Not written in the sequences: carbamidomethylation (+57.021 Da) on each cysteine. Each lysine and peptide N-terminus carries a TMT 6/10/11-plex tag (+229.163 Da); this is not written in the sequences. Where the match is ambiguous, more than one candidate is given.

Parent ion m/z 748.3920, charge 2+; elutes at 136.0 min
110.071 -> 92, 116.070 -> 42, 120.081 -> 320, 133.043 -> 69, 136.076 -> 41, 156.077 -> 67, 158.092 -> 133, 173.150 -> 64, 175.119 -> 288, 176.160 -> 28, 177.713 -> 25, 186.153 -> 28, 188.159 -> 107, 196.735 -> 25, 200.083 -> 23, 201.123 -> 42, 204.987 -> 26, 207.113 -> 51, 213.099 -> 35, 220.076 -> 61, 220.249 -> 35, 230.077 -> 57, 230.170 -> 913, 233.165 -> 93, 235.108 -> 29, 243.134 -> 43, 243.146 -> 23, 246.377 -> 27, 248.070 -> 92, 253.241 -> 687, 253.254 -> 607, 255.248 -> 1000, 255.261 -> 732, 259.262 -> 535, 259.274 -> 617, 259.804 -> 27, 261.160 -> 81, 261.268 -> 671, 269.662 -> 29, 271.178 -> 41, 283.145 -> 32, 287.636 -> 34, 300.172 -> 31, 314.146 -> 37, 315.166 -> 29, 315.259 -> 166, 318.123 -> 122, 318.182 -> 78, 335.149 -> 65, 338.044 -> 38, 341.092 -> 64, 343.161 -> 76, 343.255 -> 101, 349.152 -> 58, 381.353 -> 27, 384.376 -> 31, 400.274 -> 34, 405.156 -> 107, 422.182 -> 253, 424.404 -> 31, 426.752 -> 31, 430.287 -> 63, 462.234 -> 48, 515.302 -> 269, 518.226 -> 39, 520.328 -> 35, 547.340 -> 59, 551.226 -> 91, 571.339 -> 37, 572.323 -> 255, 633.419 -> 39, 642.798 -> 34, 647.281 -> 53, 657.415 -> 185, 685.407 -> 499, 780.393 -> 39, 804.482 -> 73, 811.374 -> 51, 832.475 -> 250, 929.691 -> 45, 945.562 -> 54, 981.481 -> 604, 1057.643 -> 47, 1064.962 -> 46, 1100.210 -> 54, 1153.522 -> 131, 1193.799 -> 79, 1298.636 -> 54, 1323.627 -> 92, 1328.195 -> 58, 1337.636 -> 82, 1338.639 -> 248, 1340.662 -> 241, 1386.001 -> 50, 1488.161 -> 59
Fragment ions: 175.119: y1, 335.149: y2, 422.182: y3, 551.226: y4, 811.374: y6, 981.481: y8, 1153.522: y10, 343.255: b1, 400.274: b2, 515.302: b3, 572.323: b4, 685.407: b5, 832.475: b6, 945.562: b7, 158.092: y1-NH3, 318.123: y2-NH3, 405.156: y3-NH3, 647.281: y5-NH3, 315.259: a1, 657.415: a5, 804.482: a6, 230.077: internal GDG, 318.182: internal GLF, 343.161: internal GDGL, 120.081: imm. F, 133.043: imm. C(cam), 230.170: tag ion
What it could be:
#1 LGDGLFLESCR [confident, 99%]
Mods: only the fixed ones; Elemental formula: C62[13C]4H107N16[15N]O20S; Precursor error: -0.6 ppm; Matched intensity: 39%; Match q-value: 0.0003; Source protein: Isocitrate dehydrogenase [NAD] subunit, mitochondrial (MGAL_10B086639, A0A8B6GGV0); Neutral mass: 1494.769 Da

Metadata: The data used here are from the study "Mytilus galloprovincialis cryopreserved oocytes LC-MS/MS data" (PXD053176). The sample analysed here came from Mytilus galloprovincialis. Recorded for this sample: material: oocytes; multiplexed conditions: seawater control, DMSO 1.5 M, ethylene glycol 1.5 M, each cryoprotectant with flash freezing or monitored slow freezing; fraction: 4. Proteins were proteolysed with trypsin. Acquisition instrument: LTQ Orbitrap Elite.